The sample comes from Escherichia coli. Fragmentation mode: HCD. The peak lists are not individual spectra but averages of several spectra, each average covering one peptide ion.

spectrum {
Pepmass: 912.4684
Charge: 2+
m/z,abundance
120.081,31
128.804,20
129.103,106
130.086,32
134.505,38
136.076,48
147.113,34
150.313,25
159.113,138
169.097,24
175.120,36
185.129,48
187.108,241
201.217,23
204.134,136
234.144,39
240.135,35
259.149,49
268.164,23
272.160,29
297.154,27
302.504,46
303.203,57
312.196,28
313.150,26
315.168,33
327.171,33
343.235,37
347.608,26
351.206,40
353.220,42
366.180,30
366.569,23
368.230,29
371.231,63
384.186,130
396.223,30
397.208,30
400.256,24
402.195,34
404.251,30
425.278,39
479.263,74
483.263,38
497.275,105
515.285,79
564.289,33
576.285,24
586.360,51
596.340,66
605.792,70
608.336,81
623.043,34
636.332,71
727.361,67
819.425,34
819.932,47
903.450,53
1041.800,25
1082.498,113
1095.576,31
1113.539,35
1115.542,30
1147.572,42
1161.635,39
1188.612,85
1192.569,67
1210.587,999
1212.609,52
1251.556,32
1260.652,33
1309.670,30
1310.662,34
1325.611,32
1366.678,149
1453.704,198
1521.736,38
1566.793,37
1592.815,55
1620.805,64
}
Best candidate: SVALSGVPAGNTALC(+57.02)TVGK and a sodium ion in place of a proton (+21.982 Da), position not fixed by the fragments, probability 0.90
Source protein: 2-methylcitrate synthase (prpC, P31660)
Location: 19-37
Species: Escherichia coli
Explained peaks: 1210.59 is y_12, 187.11 is b_2, 1453.70 is y_15, 1366.68 is y_14, 159.11 is a_2, 497.28 is b_6-H2O, 515.29 is b_6, 605.79 is y_12²⁺, 1192.57 is y_12-H2O, 727.36 is y_15²⁺, 596.34 is b_7-H2O, 1620.81 is y_17-NH3, 371.23 is b_4, 903.45 is precursor-H2O²⁺, 185.13 is AL internal, 819.93 is y_17²⁺ isotope, 353.22 is b_4-H2O, 343.24 is a_4, 1566.79 is y_16, 1113.54 is y_11, 240.14 is b_3-H2O, 1310.66 is y_13 isotope, 819.43 is y_17²⁺, 1309.67 is y_13, 272.16 is ALS internal, 169.10 is y_1, 268.16 is VPA internal